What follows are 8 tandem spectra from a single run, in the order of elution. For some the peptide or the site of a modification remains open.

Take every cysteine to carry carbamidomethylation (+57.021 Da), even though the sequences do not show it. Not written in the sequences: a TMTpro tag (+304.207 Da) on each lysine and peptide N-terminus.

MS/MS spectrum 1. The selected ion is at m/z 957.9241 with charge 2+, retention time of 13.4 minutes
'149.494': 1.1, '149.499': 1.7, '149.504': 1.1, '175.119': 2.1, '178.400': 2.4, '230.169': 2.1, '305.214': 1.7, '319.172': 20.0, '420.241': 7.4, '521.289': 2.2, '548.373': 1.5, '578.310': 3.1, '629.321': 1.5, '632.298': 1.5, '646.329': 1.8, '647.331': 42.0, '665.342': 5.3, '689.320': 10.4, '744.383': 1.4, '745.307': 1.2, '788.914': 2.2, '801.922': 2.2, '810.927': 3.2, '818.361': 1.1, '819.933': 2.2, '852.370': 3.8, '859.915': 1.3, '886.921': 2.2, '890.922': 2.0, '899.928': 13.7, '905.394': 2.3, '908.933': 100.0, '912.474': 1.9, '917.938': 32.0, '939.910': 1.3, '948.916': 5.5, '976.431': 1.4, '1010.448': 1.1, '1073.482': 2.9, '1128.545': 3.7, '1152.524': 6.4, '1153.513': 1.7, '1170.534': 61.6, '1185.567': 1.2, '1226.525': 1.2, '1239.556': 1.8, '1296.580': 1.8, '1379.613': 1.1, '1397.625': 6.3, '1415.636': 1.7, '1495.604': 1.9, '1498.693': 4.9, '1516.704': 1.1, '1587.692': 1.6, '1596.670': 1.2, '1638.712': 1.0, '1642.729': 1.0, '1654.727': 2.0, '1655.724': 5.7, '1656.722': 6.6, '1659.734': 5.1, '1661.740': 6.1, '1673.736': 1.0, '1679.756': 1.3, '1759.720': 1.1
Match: DTGS(+79.97)PPASEGPTDGSR (high, 99%)
PTMs: phosphorylation on S4
Precursor mass error: +0.4 ppm
Share of listed intensity explained: 71%
Assignments: y1+ = 175.119; tag ion = 305.214; y3+ = 319.172; b1+ = 420.241; b2+ = 521.289; b3+ = 578.310; y6+ = 632.298; b4-H3PO4+ = 647.331; y7+ = 689.320; b5-H3PO4+ = 744.383; b4+ = 745.307; y8+ = 818.361; y9+ = 905.394; parent-H3PO4++ = 908.933; b7-H3PO4+ = 912.474; parent-H2O++ = 948.916; y10+ = 976.431; b7+ = 1010.448; y11+ = 1073.482; b9-H3PO4+ = 1128.545; y12-H2O+ = 1152.524; y12-NH3+ = 1153.513; y12+ = 1170.534; b10-H3PO4+ = 1185.567; b9+ = 1226.525; y13-H3PO4+ = 1239.556; y14-H3PO4+ = 1296.580; y15-H3PO4+ = 1397.625; y15+ = 1495.604; b13-H3PO4+ = 1498.693; b13+ = 1596.670

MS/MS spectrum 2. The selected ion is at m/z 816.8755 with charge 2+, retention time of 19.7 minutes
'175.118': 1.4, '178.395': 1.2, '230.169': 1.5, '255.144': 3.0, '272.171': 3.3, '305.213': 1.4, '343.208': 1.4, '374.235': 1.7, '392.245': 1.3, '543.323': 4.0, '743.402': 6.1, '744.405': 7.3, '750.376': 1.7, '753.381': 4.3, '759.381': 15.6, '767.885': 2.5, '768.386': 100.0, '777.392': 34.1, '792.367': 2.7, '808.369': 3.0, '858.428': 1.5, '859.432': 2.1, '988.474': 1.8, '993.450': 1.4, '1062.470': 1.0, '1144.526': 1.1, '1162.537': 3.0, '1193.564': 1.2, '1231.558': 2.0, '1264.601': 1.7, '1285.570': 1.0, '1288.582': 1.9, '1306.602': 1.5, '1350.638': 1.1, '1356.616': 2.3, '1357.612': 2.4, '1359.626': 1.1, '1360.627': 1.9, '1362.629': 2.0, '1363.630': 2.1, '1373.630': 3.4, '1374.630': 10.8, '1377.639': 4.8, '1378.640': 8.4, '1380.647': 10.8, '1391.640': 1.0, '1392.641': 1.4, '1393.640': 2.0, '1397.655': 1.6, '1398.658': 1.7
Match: SSS(+79.97)EDAESLAPR (low, 45%); or SS(+79.97)SEDAESLAPR (very low, 35%); or S(+79.97)SSEDAESLAPR (very low, 10%)
Assignments under the best match: y1+ = 175.118; y2-NH3+ = 255.144; y2+ = 272.171; tag ion = 305.213; y3+ = 343.208; b1+ = 392.245; y5+ = 543.323; y7+ = 743.402; parent-H3PO4++ = 767.885; b5-H3PO4+ = 792.367; y8+ = 858.428

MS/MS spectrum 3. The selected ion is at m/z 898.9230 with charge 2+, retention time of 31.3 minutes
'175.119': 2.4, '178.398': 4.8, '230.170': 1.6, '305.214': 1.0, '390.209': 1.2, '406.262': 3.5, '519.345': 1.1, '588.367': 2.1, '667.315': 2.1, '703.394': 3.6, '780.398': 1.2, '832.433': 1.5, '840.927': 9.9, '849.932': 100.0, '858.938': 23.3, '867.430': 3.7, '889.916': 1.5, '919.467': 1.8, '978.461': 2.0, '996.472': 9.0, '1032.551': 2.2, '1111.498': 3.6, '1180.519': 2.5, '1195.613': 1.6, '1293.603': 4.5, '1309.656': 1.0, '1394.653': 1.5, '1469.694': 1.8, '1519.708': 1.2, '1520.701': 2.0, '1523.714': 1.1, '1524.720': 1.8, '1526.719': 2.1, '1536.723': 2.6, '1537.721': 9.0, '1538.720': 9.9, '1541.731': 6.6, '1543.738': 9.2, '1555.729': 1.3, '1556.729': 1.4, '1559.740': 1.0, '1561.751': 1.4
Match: TLS(+79.97)DESIYNSQR (high, 99%)
PTMs: phosphorylation on S3
Precursor mass error: +0.0 ppm
Share of listed intensity explained: 60%
Assignments: y1+ = 175.119; tag ion = 305.214; y3+ = 390.209; b1+ = 406.262; b2+ = 519.345; b3-H3PO4+ = 588.367; y5+ = 667.315; b4-H3PO4+ = 703.394; y6+ = 780.398; b5-H3PO4+ = 832.433; parent-H3PO4++ = 849.932; y7+ = 867.430; parent-H2O++ = 889.916; b6-H3PO4+ = 919.467; y8-H2O+ = 978.461; y8+ = 996.472; b7-H3PO4+ = 1032.551; y9+ = 1111.498; y10-H3PO4+ = 1180.519; b8-H3PO4+ = 1195.613; b9-H3PO4+ = 1309.656

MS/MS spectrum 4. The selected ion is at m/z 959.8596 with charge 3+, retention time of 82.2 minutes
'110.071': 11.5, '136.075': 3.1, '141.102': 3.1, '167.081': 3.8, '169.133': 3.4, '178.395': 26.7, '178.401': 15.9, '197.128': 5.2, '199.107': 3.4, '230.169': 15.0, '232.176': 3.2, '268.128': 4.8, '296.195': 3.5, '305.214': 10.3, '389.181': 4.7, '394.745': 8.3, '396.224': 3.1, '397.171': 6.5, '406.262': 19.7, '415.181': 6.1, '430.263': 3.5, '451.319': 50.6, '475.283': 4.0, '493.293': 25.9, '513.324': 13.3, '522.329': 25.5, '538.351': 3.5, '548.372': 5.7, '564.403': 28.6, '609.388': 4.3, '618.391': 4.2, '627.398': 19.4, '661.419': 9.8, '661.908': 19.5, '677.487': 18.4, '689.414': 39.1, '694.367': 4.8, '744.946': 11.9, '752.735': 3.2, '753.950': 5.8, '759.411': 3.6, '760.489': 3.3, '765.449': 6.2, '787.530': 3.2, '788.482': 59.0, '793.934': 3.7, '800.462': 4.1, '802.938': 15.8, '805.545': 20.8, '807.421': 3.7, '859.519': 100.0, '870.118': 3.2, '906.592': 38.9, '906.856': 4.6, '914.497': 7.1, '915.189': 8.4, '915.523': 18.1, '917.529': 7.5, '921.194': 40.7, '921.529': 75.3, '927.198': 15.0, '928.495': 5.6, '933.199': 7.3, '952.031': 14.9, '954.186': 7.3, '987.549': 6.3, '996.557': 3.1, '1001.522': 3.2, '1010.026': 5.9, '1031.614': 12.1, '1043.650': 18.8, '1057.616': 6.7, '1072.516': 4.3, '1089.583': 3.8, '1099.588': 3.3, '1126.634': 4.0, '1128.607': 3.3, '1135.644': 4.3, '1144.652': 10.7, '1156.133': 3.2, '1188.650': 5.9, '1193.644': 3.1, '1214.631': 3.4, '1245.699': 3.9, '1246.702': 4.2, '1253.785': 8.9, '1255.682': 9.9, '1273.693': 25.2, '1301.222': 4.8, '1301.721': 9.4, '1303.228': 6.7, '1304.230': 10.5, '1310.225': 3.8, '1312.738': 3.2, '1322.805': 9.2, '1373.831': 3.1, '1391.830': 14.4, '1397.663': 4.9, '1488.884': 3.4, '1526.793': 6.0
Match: TSPVVAPTSEPSS(+79.97)PLHTQLLK (high, 98%)
PTMs: phosphorylation on S13
Precursor mass error: +0.8 ppm
Share of listed intensity explained: 61%
Assignments: H immonium = 110.071; int. PV-CO = 169.133; int. PV = 197.128; int. PT = 199.107; int. PVV = 296.195; tag ion = 305.214; b1+ = 406.262; int. PTSE = 415.181; y1+ = 451.319; b2-H2O+ = 475.283; b2+ = 493.293; y6-H2O++ = 513.324; y6++ = 522.329; y2+ = 564.403; y8-H2O++ = 618.391; y8++ = 627.398; a4+ = 661.419; y9-H3PO4++ = 661.908; y3+ = 677.487; b4+ = 689.414; y11-H3PO4++ = 753.950; a5+ = 760.489; y4-H2O+ = 787.530; b5+ = 788.482; y11-H2O++ = 793.934; y11++ = 802.938; y4+ = 805.545; b6+ = 859.519; y5+ = 906.592; parent-H3PO4+++ = 927.198; parent-NH3+++ = 954.186; y16-H3PO4++ = 996.557; y15-NH3++ = 1001.522; y15++ = 1010.026; y6+ = 1043.650; b8+ = 1057.616; b9-H2O+ = 1126.634; b9+ = 1144.652; a10+ = 1245.699; a10+ isotope = 1246.702; y8+ = 1253.785; b10-H2O+ = 1255.682; b10+ = 1273.693; y9-H3PO4+ = 1322.805; b13-H3PO4+ = 1526.793

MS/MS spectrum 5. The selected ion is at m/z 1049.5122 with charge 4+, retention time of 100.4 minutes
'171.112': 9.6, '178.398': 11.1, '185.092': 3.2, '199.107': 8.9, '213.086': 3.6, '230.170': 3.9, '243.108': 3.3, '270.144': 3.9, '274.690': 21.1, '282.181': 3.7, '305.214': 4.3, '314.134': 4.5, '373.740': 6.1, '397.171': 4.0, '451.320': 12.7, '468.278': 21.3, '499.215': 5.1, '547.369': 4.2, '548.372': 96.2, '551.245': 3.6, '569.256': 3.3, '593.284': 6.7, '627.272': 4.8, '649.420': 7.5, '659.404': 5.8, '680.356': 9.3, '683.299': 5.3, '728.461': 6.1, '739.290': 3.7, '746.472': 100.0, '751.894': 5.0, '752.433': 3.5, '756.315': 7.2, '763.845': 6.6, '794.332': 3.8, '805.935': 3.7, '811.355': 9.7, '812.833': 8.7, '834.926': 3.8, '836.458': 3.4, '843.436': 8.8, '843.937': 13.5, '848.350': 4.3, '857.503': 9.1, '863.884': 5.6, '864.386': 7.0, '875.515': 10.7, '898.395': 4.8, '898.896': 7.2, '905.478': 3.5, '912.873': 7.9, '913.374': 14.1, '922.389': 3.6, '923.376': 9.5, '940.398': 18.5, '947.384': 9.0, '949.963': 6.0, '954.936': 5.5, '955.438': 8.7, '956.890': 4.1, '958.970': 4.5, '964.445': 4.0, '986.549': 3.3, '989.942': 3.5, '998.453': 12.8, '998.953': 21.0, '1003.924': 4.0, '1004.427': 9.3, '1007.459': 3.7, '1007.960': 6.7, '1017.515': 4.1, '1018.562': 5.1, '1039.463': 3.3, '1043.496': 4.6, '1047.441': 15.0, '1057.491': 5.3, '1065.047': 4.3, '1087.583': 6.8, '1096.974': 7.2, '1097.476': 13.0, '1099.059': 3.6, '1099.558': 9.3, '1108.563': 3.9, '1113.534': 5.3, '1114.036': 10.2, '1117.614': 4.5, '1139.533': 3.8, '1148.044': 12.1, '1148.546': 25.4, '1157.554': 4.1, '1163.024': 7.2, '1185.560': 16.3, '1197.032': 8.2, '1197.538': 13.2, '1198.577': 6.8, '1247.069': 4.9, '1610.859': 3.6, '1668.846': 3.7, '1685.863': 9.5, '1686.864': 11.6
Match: YPDRS(+79.97)LS(+79.97)PEDAESLSVLSVPSPDTANQEPTPK (fairly high, 90%)
PTMs: phosphorylation on S5 and phosphorylation on S7
Precursor mass error: +6.0 ppm
Share of listed intensity explained: 67%
Assignments: int. PT-CO = 171.112; int. PS = 185.092; int. PT = 199.107; int. PD = 213.086; int. NQ = 243.108; y2++ = 274.690; tag ion = 305.214; int. PDT = 314.134; y4++ = 373.740; int. PSPD = 397.171; y1+ = 451.320; b1+ = 468.278; int. PDTAN = 499.215; y2+ = 548.372; int. PSPDTA = 569.256; b7-H3PO4++ = 593.284; int. PDTANQ = 627.272; y3+ = 649.420; b3+ = 680.356; y4-H2O+ = 728.461; y4+ = 746.472; b10-H3PO4++ = 763.845; b10++ = 812.833; y13-NH3++ = 834.926; b4+ = 836.458; y13++ = 843.436; y13++ isotope = 843.937; b11++ = 848.350; y5-H2O+ = 857.503; b12-H3PO4++ = 863.884; b12-H3PO4++ isotope = 864.386; y5+ = 875.515; b5-H3PO4+ = 905.478; b12++ = 912.873; b12++ isotope = 913.374; b13-H2O++ = 947.384; y6-NH3+ = 986.549; b14-H2O++ = 1003.924; b14-NH3++ = 1004.427; b15-H3PO4++ = 1007.459; b15-H3PO4++ isotope = 1007.960; b6-H3PO4+ = 1018.562; b15-H2O++ = 1047.441; b16-H2O++ = 1096.974; b16-NH3++ = 1097.476; b17-H3PO4++ = 1113.534; b17-H3PO4++ isotope = 1114.036; y7+ = 1117.614; b7-H3PO4+ = 1185.560; b18-H2O++ = 1197.032; b18-H2O++ isotope = 1197.538; b19-NH3++ = 1247.069; y13-NH3+ = 1668.846; y13+ = 1685.863; y13+ isotope = 1686.864

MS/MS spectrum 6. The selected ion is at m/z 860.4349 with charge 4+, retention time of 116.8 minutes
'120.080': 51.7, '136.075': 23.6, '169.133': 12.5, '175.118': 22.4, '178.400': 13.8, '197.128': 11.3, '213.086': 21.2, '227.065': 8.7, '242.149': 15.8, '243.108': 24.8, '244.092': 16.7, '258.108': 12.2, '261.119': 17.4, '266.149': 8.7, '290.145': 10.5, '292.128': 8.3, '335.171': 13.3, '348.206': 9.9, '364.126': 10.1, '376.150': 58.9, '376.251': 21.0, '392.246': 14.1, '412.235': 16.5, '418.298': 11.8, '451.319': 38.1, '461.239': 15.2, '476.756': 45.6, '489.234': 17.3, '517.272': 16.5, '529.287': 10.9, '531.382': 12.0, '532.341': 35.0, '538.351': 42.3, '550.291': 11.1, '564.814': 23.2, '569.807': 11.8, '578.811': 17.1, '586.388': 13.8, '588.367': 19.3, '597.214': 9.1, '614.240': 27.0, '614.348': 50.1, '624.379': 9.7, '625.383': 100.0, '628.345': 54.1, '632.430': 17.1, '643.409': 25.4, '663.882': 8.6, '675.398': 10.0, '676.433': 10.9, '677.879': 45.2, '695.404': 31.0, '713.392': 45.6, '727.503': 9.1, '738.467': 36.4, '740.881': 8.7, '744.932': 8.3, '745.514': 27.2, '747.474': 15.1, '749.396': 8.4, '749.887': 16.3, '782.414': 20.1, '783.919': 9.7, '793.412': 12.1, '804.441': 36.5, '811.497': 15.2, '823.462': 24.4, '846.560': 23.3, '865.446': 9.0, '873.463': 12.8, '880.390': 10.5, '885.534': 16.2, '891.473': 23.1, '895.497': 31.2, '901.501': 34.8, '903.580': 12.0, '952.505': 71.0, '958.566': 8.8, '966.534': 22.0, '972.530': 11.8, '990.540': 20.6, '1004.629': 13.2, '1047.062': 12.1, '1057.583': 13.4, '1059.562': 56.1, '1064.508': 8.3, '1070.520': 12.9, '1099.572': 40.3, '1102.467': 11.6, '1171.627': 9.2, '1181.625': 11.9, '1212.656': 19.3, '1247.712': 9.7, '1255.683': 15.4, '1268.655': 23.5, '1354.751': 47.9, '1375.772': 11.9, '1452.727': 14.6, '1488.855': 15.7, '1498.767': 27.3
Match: SPVSESVS(+79.97)PVVPDYLPTENGDFLSSK (high, 99%)
PTMs: phosphorylation on S8
Precursor mass error: -1.0 ppm
Share of listed intensity explained: 36%
Assignments: F immonium = 120.080; Y immonium = 136.075; int. VS(+79.97)P = 364.126; int. PDY = 376.150; b1+ = 392.246; y1+ = 451.319; int. PDYL = 489.234; y2+ = 538.351; b3+ = 588.367; int. PTENGD = 614.240; y3+ = 625.383; b4+ = 675.398; y4+ = 738.467; y11-H2O++ = 740.881; y11++ = 749.887; b5+ = 804.441; b6-H2O+ = 873.463; y5+ = 885.534; b6+ = 891.473; b7-H2O+ = 972.530; b7+ = 990.540; y7+ = 1057.583; b8-H3PO4+ = 1059.562; y8+ = 1171.627; b10-H3PO4+ = 1255.683; b11-H3PO4+ = 1354.751; b11+ = 1452.727; y11+ = 1498.767

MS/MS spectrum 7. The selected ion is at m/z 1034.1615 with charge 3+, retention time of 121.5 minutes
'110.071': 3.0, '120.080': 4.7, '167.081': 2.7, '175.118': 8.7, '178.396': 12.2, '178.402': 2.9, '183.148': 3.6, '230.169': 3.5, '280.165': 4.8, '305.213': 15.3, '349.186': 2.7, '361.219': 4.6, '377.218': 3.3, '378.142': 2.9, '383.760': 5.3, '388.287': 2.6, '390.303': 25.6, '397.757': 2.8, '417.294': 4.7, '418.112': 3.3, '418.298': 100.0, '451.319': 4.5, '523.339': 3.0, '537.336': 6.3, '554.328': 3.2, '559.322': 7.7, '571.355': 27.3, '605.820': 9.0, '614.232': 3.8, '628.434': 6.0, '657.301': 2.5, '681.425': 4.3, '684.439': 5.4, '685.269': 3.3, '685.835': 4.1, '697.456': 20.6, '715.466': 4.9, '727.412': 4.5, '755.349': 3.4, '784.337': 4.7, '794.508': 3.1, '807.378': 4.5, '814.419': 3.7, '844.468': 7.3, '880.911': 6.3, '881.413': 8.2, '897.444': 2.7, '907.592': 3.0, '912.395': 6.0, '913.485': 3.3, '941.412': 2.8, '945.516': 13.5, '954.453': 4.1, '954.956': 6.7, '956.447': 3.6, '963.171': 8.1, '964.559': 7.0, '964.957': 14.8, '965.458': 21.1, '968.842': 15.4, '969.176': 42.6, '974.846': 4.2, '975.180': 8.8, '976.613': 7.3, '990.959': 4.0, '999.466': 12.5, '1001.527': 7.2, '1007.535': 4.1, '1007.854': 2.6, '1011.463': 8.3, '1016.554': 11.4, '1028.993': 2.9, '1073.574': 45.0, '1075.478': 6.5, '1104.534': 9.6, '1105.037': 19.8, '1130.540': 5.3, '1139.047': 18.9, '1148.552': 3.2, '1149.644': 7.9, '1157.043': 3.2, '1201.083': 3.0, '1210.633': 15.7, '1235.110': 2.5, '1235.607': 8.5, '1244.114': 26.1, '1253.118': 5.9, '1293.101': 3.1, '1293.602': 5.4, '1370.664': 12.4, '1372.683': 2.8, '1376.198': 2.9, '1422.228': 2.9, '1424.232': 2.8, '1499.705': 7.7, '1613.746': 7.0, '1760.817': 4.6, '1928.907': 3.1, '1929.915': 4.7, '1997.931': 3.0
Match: IPIS(+79.97)PIS(+79.97)PAFNECHGATCLPLSVR (high, 99%)
PTMs: phosphorylation on S4 and phosphorylation on S7
Precursor mass error: -0.7 ppm
Share of listed intensity explained: 58%
Assignments: H immonium = 110.071; F immonium = 120.080; y1+ = 175.118; tag ion = 305.213; y3+ = 361.219; int. PIS(+79.97) = 378.142; a1+ = 390.303; b1+ = 418.298; y5-NH3+ = 554.328; y5+ = 571.355; y11++ = 605.820; b3+ = 628.434; y6+ = 684.439; y12++ = 685.835; b4-H3PO4+ = 697.456; b5-H3PO4+ = 794.508; y14++ = 807.378; y7+ = 844.468; y15++ = 880.911; y15++ isotope = 881.413; b6-H3PO4+ = 907.592; y8+ = 945.516; y17-NH3++ = 956.447; y17++ = 964.957; b14-H3PO4++ = 965.458; y18-H3PO4++ = 999.466; y9+ = 1016.554; y10+ = 1073.574; y20-H3PO4++ = 1104.534; y20-H3PO4++ isotope = 1105.037; y11+ = 1210.633; y23-H3PO4++ = 1293.101; y23-H3PO4++ isotope = 1293.602; y12+ = 1370.664; y13+ = 1499.705; y14+ = 1613.746; y15+ = 1760.817; y17+ = 1928.907; b14-H3PO4+ = 1929.915; y18-H3PO4+ = 1997.931

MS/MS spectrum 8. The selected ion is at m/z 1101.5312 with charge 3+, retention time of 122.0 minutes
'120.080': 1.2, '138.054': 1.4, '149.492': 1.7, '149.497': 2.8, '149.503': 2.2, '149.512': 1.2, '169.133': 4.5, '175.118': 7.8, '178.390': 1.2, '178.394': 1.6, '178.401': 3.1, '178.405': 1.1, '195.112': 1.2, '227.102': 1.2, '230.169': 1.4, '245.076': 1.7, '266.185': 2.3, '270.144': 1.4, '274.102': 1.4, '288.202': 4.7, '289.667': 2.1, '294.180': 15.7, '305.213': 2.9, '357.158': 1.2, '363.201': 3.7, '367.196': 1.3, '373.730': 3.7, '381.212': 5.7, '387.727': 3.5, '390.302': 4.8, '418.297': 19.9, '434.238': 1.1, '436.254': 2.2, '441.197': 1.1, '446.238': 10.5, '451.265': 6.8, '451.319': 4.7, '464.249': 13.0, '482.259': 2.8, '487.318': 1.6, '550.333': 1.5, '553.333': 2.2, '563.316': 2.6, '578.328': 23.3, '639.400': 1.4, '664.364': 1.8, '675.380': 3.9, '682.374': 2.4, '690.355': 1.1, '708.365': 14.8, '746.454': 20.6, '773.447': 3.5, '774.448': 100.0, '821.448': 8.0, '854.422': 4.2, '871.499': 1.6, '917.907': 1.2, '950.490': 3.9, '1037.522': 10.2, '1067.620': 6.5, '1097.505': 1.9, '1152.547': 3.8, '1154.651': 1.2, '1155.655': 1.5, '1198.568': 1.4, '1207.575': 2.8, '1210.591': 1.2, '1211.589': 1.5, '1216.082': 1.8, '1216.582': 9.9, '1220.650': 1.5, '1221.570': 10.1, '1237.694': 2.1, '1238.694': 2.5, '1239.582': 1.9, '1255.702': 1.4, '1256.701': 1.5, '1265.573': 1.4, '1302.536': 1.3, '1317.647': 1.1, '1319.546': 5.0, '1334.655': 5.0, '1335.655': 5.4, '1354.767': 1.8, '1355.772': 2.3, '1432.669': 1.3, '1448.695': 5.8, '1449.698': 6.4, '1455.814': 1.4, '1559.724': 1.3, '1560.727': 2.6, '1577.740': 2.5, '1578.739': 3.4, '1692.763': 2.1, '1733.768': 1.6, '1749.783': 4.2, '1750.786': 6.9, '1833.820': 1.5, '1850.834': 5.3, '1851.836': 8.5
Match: ICPVPPVSTVTGDENIS(+79.97)DSEIEQYLR (high, 99%)
PTMs: phosphorylation on S17
Precursor mass error: -1.0 ppm
Share of listed intensity explained: 74%
Assignments: y1+ = 175.118; int. PP = 195.112; int. DE = 245.076; int. TGD = 274.102; y2+ = 288.202; int. PVP = 294.180; tag ion = 305.213; int. CPV = 357.158; int. PPVS = 381.212; a1+ = 390.302; b1+ = 418.297; y3-NH3+ = 434.238; y3+ = 451.265; int. PPVST = 482.259; a2+ = 550.333; b2+ = 578.328; b3+ = 675.380; y5-H2O+ = 690.355; y5+ = 708.365; a4+ = 746.454; b4+ = 774.448; y6+ = 821.448; b5+ = 871.499; y7+ = 950.490; y8+ = 1037.522; b7+ = 1067.620; y9+ = 1152.547; b8+ = 1154.651; b8+ isotope = 1155.655; y22-H3PO4++ = 1216.082; y10-H3PO4+ = 1221.570; b9-H2O+ = 1237.694; b9-H2O+ isotope = 1238.694; b9+ = 1255.702; b9+ isotope = 1256.701; y10+ = 1319.546; y11-H3PO4+ = 1334.655; y11-H3PO4+ isotope = 1335.655; b10+ = 1354.767; b10+ isotope = 1355.772; y12-H3PO4+ = 1448.695; y12-H3PO4+ isotope = 1449.698; b11+ = 1455.814; y13-H3PO4+ = 1577.740; y13-H3PO4+ isotope = 1578.739; y14-H3PO4+ = 1692.763; y15-H3PO4+ = 1749.783; y15-H3PO4+ isotope = 1750.786; y16-H3PO4+ = 1850.834; y16-H3PO4+ isotope = 1851.836

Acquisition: The biological material was derived from Homo sapiens. Urea lysis, reduction/alkylation, LysC/trypsin digestion, TMTpro-18plex labelling, Fe-NTA phosphopeptide enrichment (mini-phos), StageTip desalting; nanoLC on Accucore C18 column, Orbitrap Fusion Lumos with FAIMSpro, high-resolution MS2. Enzyme: trypsin. Mass spectrometer: Orbitrap Fusion Lumos. Fragmentation method: HCD.